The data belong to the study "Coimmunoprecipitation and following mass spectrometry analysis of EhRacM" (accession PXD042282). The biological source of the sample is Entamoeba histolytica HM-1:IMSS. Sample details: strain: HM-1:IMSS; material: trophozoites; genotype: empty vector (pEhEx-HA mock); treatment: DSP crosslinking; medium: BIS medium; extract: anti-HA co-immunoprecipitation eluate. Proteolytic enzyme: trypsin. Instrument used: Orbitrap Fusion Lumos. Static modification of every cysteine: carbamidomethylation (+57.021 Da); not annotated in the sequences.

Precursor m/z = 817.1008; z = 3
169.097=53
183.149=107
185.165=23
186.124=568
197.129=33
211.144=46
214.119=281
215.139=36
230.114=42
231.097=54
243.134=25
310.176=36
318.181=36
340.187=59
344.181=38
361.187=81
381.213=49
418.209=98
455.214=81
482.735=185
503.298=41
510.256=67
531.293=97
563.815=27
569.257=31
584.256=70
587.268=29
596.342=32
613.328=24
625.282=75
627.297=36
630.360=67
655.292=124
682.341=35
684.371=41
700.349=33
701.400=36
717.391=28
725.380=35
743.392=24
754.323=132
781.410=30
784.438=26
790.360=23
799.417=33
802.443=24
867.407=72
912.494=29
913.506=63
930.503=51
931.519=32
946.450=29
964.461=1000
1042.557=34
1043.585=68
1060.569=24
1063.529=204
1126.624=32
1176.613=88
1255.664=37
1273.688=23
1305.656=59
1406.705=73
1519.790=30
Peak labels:
310.176,y2
381.213,y3
510.256,y4
625.282,y5
754.323,y6
867.407,y7
964.461,y8
482.735,y8^2
1063.529,y9
1176.613,y10
1305.656,y11
1406.705,y12
1519.790,y13
214.119,b2
361.187,b3
418.209,b4
531.293,b5
630.360,b6
701.400,b7
802.443,b8
930.503,b9
1043.585,b10
1273.688,b12
946.450,y8-18
613.328,b6-17
684.371,b7-17
784.438,b8-18
912.494,b9-18
1126.624,b11-18
1255.664,b12-18
186.124,a2
503.298,a5
183.149,internal PI-28
197.129,internal VP
211.144,internal PI
215.139,internal LT
230.114,internal TQ
231.097,internal TE
243.134,internal EI
318.181,internal FGI
340.187,internal PIE
344.181,internal LTE
455.214,internal PIED
584.256,internal PIEDE
655.292,internal PIEDEA
Possible sequences:
- NVFGIVATQLTEIVPIEDEAYK, probability 99%
PTMs: none
Calculated monoisotopic mass: 2448.2788 Da
Matched intensity: 88%
Bond coverage: 19 of 21
Protein match: F-BAR domain-containing protein (EHI_065490, B1N368)
Location: 233-254
Protein's organism: Entamoeba histolytica
Order taken from the database: N1-V2, Y21-K22